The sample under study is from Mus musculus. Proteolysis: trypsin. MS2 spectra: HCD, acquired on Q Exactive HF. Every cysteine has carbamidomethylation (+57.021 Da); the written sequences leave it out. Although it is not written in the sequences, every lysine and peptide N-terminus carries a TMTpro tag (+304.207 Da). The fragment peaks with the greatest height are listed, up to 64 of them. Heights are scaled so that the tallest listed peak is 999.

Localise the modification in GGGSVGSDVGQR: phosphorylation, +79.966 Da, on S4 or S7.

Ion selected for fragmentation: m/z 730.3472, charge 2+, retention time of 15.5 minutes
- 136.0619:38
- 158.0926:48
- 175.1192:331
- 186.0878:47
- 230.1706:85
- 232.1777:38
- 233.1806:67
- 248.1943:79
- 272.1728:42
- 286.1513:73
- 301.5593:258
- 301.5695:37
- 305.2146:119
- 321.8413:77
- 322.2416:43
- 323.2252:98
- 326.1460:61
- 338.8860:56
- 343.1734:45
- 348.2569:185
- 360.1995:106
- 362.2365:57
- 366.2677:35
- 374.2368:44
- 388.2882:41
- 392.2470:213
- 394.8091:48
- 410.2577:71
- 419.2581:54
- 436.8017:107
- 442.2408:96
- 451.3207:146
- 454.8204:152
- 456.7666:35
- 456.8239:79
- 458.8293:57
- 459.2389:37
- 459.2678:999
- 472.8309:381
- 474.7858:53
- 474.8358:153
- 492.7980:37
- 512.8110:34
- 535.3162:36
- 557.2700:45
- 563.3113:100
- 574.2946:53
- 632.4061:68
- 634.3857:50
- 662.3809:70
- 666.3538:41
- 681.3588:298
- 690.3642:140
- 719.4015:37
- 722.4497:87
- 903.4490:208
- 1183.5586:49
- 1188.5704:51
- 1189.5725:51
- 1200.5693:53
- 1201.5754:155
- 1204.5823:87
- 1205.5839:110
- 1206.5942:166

Putting the modification on S7 matches b4 at 563.3113, b5 at 662.3809 and b6 at 719.4015; putting it on S4 does not. The modification is located at S7, i.e. GGGSVGS(+79.97)DVGQR.

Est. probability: 0.99
Fragment annotation:
* 158.0926 = y1-NH3
* 175.1192 = y1
* 286.1513 = y2-NH3
* 305.2146 = tag ion
* 343.1734 = y3-NH3
* 360.1995 = y3
* 362.2365 = b1
* 419.2581 = b2
* 442.2408 = y4-NH3
* 459.2678 = y4
* 535.3162 = a4
* 557.2700 = y5-NH3
* 563.3113 = b4
* 574.2946 = y5
* 634.3857 = a5
* 662.3809 = b5
* 681.3588 = p-H3PO4++
* 719.4015 = b6
* 903.4490 = b8-H3PO4